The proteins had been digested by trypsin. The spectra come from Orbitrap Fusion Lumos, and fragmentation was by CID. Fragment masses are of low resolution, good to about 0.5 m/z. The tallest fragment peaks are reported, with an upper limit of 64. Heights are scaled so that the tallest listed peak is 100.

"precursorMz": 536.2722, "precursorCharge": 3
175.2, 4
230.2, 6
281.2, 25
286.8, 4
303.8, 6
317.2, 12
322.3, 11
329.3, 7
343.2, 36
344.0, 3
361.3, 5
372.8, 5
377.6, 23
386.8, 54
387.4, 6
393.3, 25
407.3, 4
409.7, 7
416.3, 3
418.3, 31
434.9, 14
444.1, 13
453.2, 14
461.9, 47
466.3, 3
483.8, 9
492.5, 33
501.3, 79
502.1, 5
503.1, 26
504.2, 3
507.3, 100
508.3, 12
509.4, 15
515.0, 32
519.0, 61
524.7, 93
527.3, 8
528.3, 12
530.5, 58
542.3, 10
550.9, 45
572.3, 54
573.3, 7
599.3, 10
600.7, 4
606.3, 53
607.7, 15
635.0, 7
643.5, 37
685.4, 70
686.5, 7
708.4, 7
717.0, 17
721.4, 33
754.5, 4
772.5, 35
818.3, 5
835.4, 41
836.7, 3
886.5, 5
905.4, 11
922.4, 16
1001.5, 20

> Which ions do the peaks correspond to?
y1 +R (175.2), y2 +M[+15.9949] (322.3), y3 +A (393.3), y4 +N (507.3), y5 +V (606.3), y5++ (303.8), y6 +D (721.4), y6++ (361.3), y7 +N (835.4), y7++ (418.3), y8 +S (922.4), y8++ (461.9), b1 +[+229.1629]-V (329.3), b3 +DQ (572.3), b4 +L (685.4), b5 +S (772.5), b6 +N (886.5), b7 +D (1001.5), b7++ (501.3), b8++ +V (550.9), b9++ +N (607.7), b10++ +A (643.5), b11++ +M[+15.9949] (717.0), y8-NH3 (905.4), y9-H2O++ (509.4), b5-H2O (754.5), b6-H2O++ (434.9), b7-H2O++ (492.5), a2 (416.3), b6++ or b2 (444.1), prec-H2O+++ (530.5), y4 M+1 (508.3), b4 M+1 (686.5)

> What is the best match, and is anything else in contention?
[+229.1629]-VDQLSNDVNAM[+15.9949]R
Confidence in the match: confident, 99%
Alternatives: none close

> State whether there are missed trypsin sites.
It has none.

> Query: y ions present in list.
y1, y2, y3, y4, y5, y6, y7 and y8.

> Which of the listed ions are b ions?
b1, b3, b4, b5, b6, b7, b8, b9, b10 and b11.

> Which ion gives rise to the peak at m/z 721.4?
The ion y6 accounts for m/z 721.4: the last 6 residues (DVNAMR), charge 1+.